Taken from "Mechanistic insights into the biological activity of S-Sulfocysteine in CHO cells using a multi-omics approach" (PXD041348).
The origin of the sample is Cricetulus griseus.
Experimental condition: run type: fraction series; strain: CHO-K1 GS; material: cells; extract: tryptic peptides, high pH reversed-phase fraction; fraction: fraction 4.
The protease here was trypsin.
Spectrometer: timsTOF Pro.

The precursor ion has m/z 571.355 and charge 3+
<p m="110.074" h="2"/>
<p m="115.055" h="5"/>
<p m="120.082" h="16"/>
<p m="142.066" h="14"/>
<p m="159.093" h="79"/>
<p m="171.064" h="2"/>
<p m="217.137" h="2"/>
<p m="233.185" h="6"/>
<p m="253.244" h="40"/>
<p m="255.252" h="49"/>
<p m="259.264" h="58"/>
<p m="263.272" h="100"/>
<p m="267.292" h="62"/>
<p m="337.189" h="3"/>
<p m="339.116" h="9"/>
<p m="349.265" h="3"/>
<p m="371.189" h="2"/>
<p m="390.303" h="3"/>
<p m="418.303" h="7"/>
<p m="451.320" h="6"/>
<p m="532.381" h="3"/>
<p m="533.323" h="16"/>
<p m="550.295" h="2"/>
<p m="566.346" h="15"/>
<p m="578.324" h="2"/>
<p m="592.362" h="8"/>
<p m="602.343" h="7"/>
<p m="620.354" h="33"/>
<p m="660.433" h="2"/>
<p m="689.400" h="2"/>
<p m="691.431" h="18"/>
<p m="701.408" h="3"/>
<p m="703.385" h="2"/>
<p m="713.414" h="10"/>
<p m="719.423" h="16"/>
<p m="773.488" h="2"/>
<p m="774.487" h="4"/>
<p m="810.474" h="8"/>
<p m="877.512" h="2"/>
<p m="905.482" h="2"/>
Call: [TMTpro]-LIQNVFEIK[TMTpro], low, 50%; or none of these, low, 50%
Matched peaks: 451.320 y1, 418.303 b1, 773.488 b4, 390.303 a1, 120.082 imm F